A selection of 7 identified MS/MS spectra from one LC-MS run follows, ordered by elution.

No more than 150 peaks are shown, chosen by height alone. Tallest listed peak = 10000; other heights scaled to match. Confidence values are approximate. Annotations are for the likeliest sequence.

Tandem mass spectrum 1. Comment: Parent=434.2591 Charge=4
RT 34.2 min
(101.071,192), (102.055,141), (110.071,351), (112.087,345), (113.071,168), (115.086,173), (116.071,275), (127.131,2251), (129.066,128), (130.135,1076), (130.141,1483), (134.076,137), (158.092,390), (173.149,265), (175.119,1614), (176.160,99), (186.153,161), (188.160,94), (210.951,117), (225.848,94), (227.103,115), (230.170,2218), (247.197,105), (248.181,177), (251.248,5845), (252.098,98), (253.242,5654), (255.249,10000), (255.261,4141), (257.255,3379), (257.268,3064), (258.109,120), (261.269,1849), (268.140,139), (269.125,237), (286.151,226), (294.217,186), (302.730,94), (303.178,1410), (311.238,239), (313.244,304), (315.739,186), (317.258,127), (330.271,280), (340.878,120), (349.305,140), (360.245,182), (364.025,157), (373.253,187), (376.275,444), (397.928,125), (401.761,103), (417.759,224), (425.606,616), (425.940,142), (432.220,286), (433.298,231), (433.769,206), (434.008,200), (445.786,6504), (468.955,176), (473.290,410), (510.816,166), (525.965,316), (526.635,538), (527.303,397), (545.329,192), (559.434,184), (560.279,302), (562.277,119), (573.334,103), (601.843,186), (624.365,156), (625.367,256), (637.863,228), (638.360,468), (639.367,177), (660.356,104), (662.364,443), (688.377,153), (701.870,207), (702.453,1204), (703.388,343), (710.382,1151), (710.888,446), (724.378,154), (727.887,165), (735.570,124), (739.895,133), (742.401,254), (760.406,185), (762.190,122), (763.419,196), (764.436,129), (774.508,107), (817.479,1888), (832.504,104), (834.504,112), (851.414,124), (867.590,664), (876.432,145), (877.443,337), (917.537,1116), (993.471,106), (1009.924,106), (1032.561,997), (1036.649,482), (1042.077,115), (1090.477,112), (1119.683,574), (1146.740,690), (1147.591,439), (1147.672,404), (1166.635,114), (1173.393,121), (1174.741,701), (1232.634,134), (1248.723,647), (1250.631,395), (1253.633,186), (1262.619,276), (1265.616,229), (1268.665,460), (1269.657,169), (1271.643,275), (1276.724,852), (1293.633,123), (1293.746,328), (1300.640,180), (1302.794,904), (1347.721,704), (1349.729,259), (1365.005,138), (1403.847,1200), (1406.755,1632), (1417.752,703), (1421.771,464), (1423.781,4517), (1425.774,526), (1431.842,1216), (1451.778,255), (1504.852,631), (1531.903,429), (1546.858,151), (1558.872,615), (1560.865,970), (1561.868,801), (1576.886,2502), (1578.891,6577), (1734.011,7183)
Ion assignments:
ion	m/z
imm(Q)	101.071
imm(E)	102.055
imm(R-NH3)	112.087
reporter ion	127.131
reporter ion	130.135
reporter ion	130.141
y1-NH3	158.092
y1	175.119
tag ion	230.170
y2-NH3	286.151
b1^2+	294.217
y2	303.178
y3	432.220
a1	559.434
y4	560.279
b2	702.453
b3	817.479
y5	917.537
y6	1032.561
a4	1146.740
y7	1147.591
b4	1174.741
b5	1302.794
a6	1403.847
b6	1431.842
parent	1734.011
Proposed peptides:
  [+229.1629]-K[+229.1629]DDK[+229.1629]QEQR (0.90)
Mass error: +1.9 ppm; Bond coverage: 7 of 7; Order not shown by the fragments: none

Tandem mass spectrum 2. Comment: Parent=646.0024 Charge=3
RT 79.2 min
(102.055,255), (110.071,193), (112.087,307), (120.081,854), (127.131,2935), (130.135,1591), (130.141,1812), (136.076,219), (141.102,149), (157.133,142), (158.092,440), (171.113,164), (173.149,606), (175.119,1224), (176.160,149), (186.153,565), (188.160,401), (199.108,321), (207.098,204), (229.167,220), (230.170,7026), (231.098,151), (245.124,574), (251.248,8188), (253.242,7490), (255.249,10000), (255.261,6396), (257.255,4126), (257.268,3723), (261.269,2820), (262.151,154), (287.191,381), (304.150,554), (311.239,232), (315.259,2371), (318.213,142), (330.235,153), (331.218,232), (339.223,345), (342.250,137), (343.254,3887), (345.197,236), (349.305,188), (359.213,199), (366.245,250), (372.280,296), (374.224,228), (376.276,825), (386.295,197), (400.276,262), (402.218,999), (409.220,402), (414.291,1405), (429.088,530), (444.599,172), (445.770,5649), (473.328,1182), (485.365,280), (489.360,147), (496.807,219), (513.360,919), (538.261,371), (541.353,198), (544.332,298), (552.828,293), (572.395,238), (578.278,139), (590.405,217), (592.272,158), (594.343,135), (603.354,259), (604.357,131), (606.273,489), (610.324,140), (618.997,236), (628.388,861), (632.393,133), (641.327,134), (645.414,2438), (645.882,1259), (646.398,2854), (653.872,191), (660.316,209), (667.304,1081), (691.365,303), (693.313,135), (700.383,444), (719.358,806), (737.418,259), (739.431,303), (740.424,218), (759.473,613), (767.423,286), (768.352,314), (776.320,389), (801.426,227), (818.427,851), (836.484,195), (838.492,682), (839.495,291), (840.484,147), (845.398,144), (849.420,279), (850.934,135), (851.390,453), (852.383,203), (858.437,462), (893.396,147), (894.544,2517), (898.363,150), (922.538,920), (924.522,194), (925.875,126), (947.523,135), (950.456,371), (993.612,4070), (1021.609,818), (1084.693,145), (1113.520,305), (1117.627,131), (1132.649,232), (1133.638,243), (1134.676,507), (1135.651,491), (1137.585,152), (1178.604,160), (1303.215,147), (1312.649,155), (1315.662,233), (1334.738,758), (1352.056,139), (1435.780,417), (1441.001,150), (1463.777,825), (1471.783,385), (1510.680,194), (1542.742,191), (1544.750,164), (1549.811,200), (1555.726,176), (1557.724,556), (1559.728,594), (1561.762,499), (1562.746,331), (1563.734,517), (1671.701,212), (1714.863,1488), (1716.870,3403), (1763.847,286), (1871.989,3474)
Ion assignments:
ion	m/z
imm(E)	102.055
imm(R-NH3)	112.087
imm(F)	120.081
reporter ion	127.131
reporter ion	130.135
reporter ion	130.141
imm(Y)	136.076
y1-NH3	158.092
y1	175.119
tag ion	230.170
y2-NH3	245.124
y2	262.151
b1	287.191
a2	374.224
b2	402.218
y3	409.220
y4	538.261
y5	667.304
b3	759.473
y6	768.352
y7-CH4SO	851.390
a4	894.544
y7-NH3	898.363
b4	922.538
y8-CH4SO	950.456
a5	993.612
b5	1021.609
y9-CH4SO	1113.520
b8-CH4SO	1334.738
b9-CH4SO	1463.777
Proposed peptides:
  [+229.1629]-GDK[+229.1629]YVM[+15.9949]TEEFSR (0.90)
Mass error: +2.1 ppm; Bond coverage: 11 of 11; Order not shown by the fragments: none
Further peaks fit a co-eluting peptide: [+229.1629]-ESC[+57.0215]IVPK[+229.1629]/2 at m/z 645.88, with y1 376.276, y2 473.328, y3 572.395, b3 606.273, b4 719.358, b5 818.427

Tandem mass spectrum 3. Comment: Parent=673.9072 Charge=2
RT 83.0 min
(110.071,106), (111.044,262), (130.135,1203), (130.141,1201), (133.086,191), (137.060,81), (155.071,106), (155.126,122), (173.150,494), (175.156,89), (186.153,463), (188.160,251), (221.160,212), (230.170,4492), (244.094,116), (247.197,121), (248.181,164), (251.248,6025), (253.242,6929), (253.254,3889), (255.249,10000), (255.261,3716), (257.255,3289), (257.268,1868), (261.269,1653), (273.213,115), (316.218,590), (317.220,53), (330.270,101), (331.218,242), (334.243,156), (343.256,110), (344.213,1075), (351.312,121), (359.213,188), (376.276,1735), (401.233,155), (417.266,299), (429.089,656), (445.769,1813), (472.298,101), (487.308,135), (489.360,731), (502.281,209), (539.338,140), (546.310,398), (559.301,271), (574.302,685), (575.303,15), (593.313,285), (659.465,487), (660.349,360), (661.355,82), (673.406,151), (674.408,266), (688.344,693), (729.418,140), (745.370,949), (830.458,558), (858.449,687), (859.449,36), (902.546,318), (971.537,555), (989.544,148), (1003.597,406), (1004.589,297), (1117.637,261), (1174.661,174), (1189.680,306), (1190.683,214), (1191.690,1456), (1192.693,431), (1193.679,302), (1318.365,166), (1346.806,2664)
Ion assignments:
ion	m/z
reporter ion	130.135
reporter ion	130.141
tag ion	230.170
a1	316.218
a1 13C	317.220
b1	344.213
y1	376.276
a2	417.266
y2	489.360
b3	502.281
b4	559.301
y4	659.465
a5	660.349
a5 13C	661.355
b5	688.344
b6	745.370
a7	830.458
b7	858.449
b7 13C	859.449
y7	902.546
b8	971.537
y8	1003.597
parent	1346.806
Proposed peptides:
  [+229.1629]-NTGGEGLLK[+229.1629] (0.90)
Mass error: +2.0 ppm; Bond coverage: 8 of 8; Protein's organism: Cyprinodon variegatus; Order not shown by the fragments: none

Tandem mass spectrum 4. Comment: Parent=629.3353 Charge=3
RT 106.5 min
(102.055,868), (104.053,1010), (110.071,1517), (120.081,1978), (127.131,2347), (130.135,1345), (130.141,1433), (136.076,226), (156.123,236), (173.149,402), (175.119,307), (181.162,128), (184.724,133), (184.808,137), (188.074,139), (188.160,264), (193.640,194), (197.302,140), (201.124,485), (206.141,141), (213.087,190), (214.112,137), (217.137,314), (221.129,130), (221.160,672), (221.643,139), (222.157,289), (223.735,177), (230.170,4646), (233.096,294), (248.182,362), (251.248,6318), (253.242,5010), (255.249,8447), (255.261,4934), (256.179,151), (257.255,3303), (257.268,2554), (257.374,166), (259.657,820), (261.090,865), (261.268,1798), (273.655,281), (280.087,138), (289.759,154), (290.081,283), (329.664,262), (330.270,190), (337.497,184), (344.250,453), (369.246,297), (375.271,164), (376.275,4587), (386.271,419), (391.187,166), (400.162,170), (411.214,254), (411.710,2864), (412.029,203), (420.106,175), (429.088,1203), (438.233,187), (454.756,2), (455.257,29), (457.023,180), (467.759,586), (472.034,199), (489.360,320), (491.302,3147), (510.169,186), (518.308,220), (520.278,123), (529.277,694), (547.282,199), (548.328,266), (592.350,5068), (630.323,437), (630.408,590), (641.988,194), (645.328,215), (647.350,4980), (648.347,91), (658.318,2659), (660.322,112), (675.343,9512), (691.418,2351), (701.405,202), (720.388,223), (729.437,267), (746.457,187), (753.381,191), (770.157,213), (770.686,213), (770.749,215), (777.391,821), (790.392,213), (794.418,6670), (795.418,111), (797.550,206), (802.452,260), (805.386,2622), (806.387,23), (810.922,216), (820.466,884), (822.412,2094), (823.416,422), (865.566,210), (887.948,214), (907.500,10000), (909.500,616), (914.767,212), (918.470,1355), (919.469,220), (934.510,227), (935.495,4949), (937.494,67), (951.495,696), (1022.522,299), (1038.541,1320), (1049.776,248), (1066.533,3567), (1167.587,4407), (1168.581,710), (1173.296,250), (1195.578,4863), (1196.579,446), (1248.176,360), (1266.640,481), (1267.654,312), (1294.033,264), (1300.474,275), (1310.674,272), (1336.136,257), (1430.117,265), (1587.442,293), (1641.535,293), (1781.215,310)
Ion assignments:
ion	m/z
imm(E)	102.055
imm(M)	104.053
imm(F)	120.081
reporter ion	127.131
reporter ion	130.135
reporter ion	130.141
b1^2+	193.640
internal VT	201.124
tag ion	230.170
internal ME-CO	233.096
internal ME	261.090
b2^2+	273.655
internal C[+57.0215]E	290.081
b3-NH3^2+	329.664
y1	376.275
b1	386.271
b4^2+	411.710
y2	491.302
a2	518.308
b2-NH3	529.277
y3	592.350
a3	647.350
b3-NH3	658.318
b3	675.343
y4	691.418
a4	794.418
a4 13C	795.418
y5-H2O	802.452
b4-NH3	805.386
b4-NH3 13C	806.387
y5	820.466
b4	822.412
b4 13C	823.416
a5	907.500
b5-NH3	918.470
b5-NH3 13C	919.469
b5	935.495
y6	951.495
a6	1038.541
b6	1066.533
a7	1167.587
a7 13C	1168.581
b7	1195.578
b7 13C	1196.579
Proposed peptides:
  [+229.1629]-RC[+57.0215]EFIMEVTDK[+229.1629] (0.99)
Mass error: -0.1 ppm; Bond coverage: 10 of 10; Order not shown by the fragments: none

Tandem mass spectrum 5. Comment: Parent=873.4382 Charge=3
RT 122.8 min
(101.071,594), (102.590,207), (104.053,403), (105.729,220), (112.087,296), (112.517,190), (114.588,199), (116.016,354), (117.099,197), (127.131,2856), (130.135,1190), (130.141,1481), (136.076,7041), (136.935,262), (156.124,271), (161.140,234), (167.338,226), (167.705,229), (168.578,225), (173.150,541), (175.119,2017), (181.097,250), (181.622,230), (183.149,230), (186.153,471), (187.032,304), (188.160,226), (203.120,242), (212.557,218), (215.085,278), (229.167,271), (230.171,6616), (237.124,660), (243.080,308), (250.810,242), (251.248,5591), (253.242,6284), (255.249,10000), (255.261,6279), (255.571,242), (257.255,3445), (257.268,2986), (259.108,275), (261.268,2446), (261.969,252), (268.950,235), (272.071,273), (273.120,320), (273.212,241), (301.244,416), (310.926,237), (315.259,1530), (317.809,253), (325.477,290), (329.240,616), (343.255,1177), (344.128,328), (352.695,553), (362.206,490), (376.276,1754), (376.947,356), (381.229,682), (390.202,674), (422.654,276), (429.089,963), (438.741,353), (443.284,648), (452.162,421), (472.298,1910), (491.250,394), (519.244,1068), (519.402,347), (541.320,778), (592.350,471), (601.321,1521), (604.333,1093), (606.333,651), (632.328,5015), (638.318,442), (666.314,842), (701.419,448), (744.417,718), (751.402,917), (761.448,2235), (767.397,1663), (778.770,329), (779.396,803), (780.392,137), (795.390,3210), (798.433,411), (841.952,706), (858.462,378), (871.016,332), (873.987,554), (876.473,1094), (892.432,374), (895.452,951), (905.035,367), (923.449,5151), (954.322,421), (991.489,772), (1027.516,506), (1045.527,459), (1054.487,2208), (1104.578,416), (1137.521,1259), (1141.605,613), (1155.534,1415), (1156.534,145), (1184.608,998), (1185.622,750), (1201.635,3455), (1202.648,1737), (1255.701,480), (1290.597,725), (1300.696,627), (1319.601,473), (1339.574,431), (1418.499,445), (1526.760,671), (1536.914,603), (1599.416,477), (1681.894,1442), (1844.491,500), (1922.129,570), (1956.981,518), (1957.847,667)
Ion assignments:
ion	m/z
imm(Q)	101.071
imm(M)	104.053
imm(R-NH3)	112.087
reporter ion	127.131
reporter ion	130.135
reporter ion	130.141
imm(Y)	136.076
y1	175.119
tag ion	230.171
y2-NH3	273.120
a1	315.259
b1	343.255
y4^2+	381.229
y5^2+	438.741
internal C[+57.0215]YQ	452.162
b2	472.298
y8^2+	601.321
a3	604.333
b3	632.328
y4-NH3	744.417
y4	761.448
a4	767.397
b4	795.390
y5-H2O	858.462
y5	876.473
a5	895.452
b5	923.449
b6	1054.487
y7	1104.578
b7-H2O	1137.521
b7	1155.534
b7 13C	1156.534
y8-NH3	1184.608
y8-NH3 13C	1185.622
y8	1201.635
y8 13C	1202.648
y9	1300.696
Proposed peptides:
  [+229.1629]-IEC[+57.0215]YQMTYVPLDDNK[+229.1629]DR (0.99)
Mass error: +0.2 ppm; Bond coverage: 13 of 16; Order not shown by the fragments: L11-D12, N14-D16

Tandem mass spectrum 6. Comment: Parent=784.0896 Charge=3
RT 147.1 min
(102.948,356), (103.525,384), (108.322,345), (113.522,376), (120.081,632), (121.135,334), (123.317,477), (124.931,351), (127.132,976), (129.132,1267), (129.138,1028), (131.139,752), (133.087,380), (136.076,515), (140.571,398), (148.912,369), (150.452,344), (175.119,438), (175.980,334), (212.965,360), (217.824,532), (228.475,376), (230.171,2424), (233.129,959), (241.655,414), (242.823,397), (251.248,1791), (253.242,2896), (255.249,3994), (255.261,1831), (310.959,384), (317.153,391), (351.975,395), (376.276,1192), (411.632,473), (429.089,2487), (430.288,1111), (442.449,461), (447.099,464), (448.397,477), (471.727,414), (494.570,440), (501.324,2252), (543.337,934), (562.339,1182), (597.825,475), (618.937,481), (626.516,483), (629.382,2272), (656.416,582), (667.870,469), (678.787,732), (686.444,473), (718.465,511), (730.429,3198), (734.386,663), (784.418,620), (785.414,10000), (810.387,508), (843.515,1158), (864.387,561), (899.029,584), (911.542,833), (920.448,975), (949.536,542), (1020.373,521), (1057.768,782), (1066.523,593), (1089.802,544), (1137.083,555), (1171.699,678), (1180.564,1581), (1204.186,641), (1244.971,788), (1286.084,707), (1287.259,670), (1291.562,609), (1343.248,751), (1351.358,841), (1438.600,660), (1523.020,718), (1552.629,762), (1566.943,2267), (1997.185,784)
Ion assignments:
ion	m/z
reporter ion	127.132
reporter ion	129.132
reporter ion	129.138
reporter ion	131.139
imm(Y)	136.076
tag ion	230.171
y1	376.276
b2	430.288
b3	501.324
y3	562.339
b4	629.382
b5	730.429
y5	734.386
b6	843.515
y7	920.448
y9	1180.564
Proposed peptides:
  [+229.1629]-SLAQTLIDVPYGEGDGEK[+229.1629] (0.99)
Mass error: +0.0 ppm; Bond coverage: 10 of 17; Protein's organism: Cyprinodon variegatus; Order not shown by the fragments: S1-L2, I7-V9, P10-Y11, G12-E13, G14-D15, G16-E17

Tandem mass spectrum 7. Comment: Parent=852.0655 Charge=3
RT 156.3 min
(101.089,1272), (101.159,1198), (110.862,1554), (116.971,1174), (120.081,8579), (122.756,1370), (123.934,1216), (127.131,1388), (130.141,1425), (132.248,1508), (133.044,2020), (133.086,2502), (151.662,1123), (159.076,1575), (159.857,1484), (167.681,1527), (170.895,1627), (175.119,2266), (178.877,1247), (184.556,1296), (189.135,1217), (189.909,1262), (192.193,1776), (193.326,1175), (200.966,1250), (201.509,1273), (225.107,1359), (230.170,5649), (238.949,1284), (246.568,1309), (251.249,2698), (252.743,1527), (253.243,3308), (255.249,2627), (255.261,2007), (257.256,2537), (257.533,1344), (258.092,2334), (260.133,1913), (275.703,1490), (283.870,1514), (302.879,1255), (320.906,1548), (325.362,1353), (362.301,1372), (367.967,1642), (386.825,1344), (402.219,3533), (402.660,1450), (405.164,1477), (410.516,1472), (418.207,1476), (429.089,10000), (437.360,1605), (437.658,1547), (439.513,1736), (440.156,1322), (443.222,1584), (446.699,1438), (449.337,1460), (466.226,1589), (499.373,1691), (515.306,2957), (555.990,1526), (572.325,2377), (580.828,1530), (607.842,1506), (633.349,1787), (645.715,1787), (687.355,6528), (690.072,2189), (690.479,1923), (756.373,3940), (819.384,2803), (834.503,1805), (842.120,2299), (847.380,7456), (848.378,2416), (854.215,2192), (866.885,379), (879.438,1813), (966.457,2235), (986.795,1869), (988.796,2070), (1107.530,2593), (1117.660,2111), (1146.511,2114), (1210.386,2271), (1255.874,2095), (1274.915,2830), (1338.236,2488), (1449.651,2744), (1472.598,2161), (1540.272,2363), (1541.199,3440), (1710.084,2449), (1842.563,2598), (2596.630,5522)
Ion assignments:
ion	m/z
imm(F)	120.081
reporter ion	127.131
reporter ion	130.141
imm(C(cam))	133.044
y1	175.119
tag ion	230.170
b2	402.219
b3	515.306
b4	572.325
b5	687.355
a6	819.384
b6	847.380
b6 13C	848.378
b8	1107.530
Proposed peptides:
  [+229.1629]-GDLGDC[+57.0215]FIPC[+57.0215]TPNGC[+57.0215]MELIR (0.90)
Mass error: +2.3 ppm; Bond coverage: 7 of 19; Order not shown by the fragments: G1-D2, F7-I8, P9-I19

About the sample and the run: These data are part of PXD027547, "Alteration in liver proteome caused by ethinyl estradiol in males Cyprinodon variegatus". organism=Cyprinodon variegatus. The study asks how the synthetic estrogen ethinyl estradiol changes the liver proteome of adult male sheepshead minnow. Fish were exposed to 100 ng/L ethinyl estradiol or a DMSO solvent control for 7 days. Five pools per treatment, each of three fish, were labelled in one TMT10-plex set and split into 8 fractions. Experimental condition: run type: fraction series; material: liver; sex: male; TMT mix: 5 ethinyl estradiol 100 ng/L pools and 5 solvent control (DMSO) pools; time: 7 days exposure. The digestion used trypsin. Instrument | LTQ Orbitrap Elite.